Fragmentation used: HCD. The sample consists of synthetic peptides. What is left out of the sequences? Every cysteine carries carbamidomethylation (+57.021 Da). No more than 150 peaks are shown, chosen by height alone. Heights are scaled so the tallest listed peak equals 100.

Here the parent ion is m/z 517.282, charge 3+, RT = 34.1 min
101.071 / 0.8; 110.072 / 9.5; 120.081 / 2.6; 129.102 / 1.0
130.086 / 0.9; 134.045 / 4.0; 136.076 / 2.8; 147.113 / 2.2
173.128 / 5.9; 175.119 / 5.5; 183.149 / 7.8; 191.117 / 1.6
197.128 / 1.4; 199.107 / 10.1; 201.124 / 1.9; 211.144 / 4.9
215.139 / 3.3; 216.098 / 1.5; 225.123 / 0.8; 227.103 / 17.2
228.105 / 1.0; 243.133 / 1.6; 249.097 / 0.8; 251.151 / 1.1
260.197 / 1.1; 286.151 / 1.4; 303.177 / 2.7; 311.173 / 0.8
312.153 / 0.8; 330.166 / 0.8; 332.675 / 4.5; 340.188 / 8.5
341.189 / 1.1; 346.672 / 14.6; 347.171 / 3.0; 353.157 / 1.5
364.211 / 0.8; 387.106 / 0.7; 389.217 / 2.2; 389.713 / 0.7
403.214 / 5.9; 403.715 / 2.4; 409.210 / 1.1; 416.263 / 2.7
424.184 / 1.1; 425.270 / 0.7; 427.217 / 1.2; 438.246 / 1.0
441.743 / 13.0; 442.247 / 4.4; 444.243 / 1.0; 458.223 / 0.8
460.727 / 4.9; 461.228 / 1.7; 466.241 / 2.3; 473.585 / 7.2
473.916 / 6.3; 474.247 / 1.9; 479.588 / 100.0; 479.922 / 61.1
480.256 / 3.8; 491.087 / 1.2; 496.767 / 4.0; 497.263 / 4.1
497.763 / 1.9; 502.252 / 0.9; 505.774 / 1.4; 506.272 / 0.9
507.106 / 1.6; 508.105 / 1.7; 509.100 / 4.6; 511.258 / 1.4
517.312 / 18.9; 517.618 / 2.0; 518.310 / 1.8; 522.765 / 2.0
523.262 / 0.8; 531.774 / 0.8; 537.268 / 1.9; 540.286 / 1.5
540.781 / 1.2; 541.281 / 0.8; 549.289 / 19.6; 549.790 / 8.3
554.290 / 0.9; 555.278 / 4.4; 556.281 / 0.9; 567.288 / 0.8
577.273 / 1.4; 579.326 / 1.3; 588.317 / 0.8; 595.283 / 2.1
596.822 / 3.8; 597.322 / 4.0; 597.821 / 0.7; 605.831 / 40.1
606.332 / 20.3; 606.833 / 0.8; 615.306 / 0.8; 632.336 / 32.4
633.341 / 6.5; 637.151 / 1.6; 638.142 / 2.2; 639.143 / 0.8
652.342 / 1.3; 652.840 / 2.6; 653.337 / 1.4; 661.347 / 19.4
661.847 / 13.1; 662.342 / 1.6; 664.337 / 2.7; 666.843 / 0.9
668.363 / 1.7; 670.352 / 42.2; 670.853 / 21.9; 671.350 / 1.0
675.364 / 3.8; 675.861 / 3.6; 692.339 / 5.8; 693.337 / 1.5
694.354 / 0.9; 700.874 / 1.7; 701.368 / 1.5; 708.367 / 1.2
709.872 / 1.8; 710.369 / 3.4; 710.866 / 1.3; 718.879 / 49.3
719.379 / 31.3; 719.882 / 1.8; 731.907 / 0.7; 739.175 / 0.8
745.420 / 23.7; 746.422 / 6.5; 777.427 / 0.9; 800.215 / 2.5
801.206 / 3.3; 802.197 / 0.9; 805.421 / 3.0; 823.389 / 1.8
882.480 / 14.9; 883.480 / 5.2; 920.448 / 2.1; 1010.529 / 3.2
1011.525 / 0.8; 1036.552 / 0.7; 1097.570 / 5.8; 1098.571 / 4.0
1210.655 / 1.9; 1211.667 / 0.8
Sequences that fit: {"LPELSQHLDTLQR": "99%"}
Chemical formula: C67H112N20O22; Calculated mass: 1548.8260 Da; Explained intensity: 81%; Residues the ladder does not order: D9-T10
Fragment ions: 175.119 [y1 +R], 303.177 [y2 +Q], 416.263 [y3 +L], 632.336 [y5 +DT], 745.420 [y6 +L], 882.480 [y7 +H], 441.743 [y7++], 505.774 [y8++ +Q], 1097.570 [y9 +S], 549.289 [y9++], 1210.655 [y10 +L], 605.831 [y10++], 670.352 [y11++ +E], 718.879 [y12++ +P], 479.588 [y12+++], 211.144 [b2 +LP], 340.188 [b3 +E], 668.363 [b6 +LSQ], 805.421 [b7 +H], 403.214 [b7++], 286.151 [y2-NH3], 615.306 [y5-NH3], 364.211 [y6-H2O++], 496.767 [y8-H2O++], 497.263 [y8-NH3++], 540.286 [y9-H2O++], 540.781 [y9-NH3++], 596.822 [y10-H2O++], 597.322 [y10-NH3++], 661.347 [y11-H2O++], 709.872 [y12-H2O++], 710.369 [y12-NH3++], 183.149 [a2], 777.427 [a7], 173.128 [internal LS-CO], 197.128 [internal TL-H2O], 199.107 [internal PE-CO], 201.124 [internal LS], 215.139 [internal TL], 216.098 [internal SQ], 225.123 [internal EL-H2O], 227.103 [internal PE], 243.133 [internal EL], 251.151 [internal HL], 312.153 [internal ELS-H2O], 330.166 [internal ELS], 353.157 [internal SQH], 427.217 [internal PELS], 458.223 [internal ELSQ], 466.241 [internal LSQH], 555.278 [internal PELSQ], 692.339 [internal PELSQH], 101.071 [Q immonium], 110.072 [H immonium], 228.105 [internal PE isotope], 341.189 [b3 isotope], 403.715 [b7++ isotope], 442.247 [y7++ isotope], 479.922 [y12+++ isotope], 480.256 [y12+++ 2nd isotope], 497.763 [y8-NH3++ isotope], 506.272 [y8++ isotope], 541.281 [y9-NH3++ isotope], 549.790 [y9++ isotope], 556.281 [internal PELSQ isotope], 597.821 [y10-NH3++ isotope], 606.332 [y10++ isotope], 606.833 [y10++ 2nd isotope], 633.341 [y5 isotope], 661.847 [y11-H2O++ isotope], 670.853 [y11++ isotope], 671.350 [y11++ 2nd isotope], 693.337 [internal PELSQH isotope], 710.866 [y12-NH3++ isotope], 719.379 [y12++ isotope], 719.882 [y12++ 2nd isotope], 746.422 [y6 isotope], 883.480 [y7 isotope], 1098.571 [y9 isotope], 1211.667 [y10 isotope]